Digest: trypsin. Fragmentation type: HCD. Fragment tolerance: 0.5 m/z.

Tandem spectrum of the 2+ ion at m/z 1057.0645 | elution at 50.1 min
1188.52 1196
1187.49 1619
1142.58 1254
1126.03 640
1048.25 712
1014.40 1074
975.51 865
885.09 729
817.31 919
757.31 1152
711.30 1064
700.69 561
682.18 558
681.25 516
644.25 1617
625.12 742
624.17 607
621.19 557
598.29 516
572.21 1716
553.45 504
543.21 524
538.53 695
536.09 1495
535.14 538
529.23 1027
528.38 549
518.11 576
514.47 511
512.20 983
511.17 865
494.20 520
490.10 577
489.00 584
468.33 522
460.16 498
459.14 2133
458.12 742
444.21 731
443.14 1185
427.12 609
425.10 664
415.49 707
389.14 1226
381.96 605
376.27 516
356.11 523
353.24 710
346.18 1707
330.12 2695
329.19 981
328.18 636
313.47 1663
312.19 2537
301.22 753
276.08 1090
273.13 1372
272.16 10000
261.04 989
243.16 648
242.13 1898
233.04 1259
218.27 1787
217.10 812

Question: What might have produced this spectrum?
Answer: ISELQASIEQEQNALLQAK
ID confidence: 0.99

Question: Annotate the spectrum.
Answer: 218.27 is y2+, 346.18 is y3+, 459.14 is y4+, 572.21 is y5+, 757.31 is y7+, 1014.40 is y9+, 1142.58 is y10+, 330.12 is b3+, 443.14 is b4+, 328.18 is y3-H2O+, 329.19 is y3-NH3+, 312.19 is b3-H2O+, 425.10 is b4-H2O+, 624.17 is b6-H2O+, 625.12 is b6-NH3+, 711.30 is b7-H2O+, 543.21 is a5+, 460.16 is y4+ M+1

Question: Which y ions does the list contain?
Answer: y2, y3, y4, y5, y7, y9 and y10.

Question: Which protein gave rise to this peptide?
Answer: Sporulation protein cse15 (cse15, O31700), residues 132 to 150.

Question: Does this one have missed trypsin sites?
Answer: Missed cleavages: none.